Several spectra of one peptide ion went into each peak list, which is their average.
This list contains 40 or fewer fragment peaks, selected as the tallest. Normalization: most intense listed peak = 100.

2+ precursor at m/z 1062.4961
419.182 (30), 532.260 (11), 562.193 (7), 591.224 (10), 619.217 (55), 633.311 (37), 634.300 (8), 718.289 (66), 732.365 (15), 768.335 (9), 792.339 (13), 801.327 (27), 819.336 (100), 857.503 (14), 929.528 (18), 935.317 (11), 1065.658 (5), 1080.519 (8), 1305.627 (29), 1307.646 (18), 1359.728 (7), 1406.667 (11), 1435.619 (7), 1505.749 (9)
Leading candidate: AGVC[+57.0215]C[+57.0215]AVTPQSNFVTLDER 90%
Elemental formula: C88H142N26O31S2
Matched intensity: 78%
Marked peaks: 419.18 (y3), 532.26 (y4), 633.31 (y5), 732.37 (y6), 1080.52 (y9), 1305.63 (y11), 1406.67 (y12), 1505.75 (y13), 619.22 (b6), 718.29 (b7), 819.34 (b8), 801.33 (b8-H2O), 591.22 (a6)

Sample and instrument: Biological source: Zea mays. Fragmentation used: CID.